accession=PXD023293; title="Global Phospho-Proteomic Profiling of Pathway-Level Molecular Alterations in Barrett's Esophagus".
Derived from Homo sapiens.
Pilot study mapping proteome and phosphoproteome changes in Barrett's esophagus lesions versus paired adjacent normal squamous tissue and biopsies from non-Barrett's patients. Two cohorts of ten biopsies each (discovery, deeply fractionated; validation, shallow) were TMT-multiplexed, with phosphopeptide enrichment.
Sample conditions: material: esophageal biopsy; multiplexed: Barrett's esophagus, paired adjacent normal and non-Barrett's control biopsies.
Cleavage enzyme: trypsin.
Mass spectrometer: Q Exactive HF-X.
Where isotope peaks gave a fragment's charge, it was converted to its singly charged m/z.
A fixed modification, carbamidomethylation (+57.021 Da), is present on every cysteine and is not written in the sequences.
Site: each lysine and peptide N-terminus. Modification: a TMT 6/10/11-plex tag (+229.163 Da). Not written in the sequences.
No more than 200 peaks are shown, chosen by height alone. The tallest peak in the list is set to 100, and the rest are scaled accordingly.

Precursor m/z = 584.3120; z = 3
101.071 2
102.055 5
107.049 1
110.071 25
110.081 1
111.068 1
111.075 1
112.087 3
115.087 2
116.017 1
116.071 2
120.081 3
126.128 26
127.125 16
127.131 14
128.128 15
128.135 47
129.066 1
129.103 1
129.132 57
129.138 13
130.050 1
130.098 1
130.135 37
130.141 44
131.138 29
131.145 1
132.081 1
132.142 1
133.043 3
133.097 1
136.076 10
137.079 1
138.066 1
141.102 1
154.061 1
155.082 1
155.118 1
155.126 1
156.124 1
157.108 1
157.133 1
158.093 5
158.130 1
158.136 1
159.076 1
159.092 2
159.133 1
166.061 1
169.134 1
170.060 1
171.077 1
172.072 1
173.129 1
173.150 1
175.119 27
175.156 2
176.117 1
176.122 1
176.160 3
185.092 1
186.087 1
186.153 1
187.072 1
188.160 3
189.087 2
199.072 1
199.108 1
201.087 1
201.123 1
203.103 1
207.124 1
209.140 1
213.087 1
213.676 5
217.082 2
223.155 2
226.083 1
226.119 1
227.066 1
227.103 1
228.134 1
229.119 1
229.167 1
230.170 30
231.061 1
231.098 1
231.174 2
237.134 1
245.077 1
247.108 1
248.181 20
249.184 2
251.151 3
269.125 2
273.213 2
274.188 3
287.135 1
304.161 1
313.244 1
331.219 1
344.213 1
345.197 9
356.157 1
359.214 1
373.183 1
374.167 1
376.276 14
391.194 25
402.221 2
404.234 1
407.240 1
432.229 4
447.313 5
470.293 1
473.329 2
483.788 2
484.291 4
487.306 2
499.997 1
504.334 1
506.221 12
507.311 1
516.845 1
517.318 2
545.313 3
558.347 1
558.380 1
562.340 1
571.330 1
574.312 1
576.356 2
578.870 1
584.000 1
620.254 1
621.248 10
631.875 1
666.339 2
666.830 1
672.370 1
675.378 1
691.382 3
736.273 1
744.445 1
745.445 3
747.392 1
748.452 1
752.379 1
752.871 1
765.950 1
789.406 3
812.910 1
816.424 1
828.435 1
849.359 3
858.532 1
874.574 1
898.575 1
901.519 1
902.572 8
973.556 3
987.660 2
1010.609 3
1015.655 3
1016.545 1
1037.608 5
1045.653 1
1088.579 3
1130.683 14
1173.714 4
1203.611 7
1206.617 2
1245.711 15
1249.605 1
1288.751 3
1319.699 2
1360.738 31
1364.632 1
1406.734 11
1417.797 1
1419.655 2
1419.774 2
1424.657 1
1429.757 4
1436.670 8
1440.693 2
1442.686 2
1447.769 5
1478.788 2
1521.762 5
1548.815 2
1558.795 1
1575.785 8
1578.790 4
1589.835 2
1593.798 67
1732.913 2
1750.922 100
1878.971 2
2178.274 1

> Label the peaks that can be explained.
175.12 y1; 304.16 y2; 391.19 y3; 506.22 y4; 621.25 y5; 736.27 y6; 849.36 y7; 1206.62 y8; 1319.70 y9; 1406.73 y10; 345.20 b1; 432.23 b2; 545.31 b3; 902.57 b4; 1015.66 b5; 1130.68 b6; 1245.71 b7; 1360.74 b8; 1447.77 b9; 157.11 y1-18; 158.09 y1-17; 287.14 y2-17; 373.18 y3-18; 374.17 y3-17; 1429.76 b9-18; 1558.80 b10-18; 404.23 a2; 517.32 a3; 874.57 a4; 987.66 a5; 1419.77 a9; 1750.92 prec; 558.38 internal SIK; 102.06 immonium E; 112.09 immonium R-17; 230.17 tag ion; 126.13 tag reporter; 127.13 tag reporter; 127.13 tag reporter; 128.13 tag reporter; 128.14 tag reporter; 129.13 tag reporter; 129.14 tag reporter; 130.14 tag reporter; 130.14 tag reporter; 131.14 tag reporter; 131.15 tag reporter; 132.14 tag reporter isotope; 176.12 y1 isotope; 231.17 tag ion isotope

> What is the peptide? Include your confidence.
#1 DSIKLDDDSER (99%)

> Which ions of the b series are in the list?
b1, b2, b3, b4, b5, b6, b7, b8 and b9.

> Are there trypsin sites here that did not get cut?
Uncut after K4; total 1.

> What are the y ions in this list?
y1, y2, y3, y4, y5, y6, y7, y8, y9 and y10.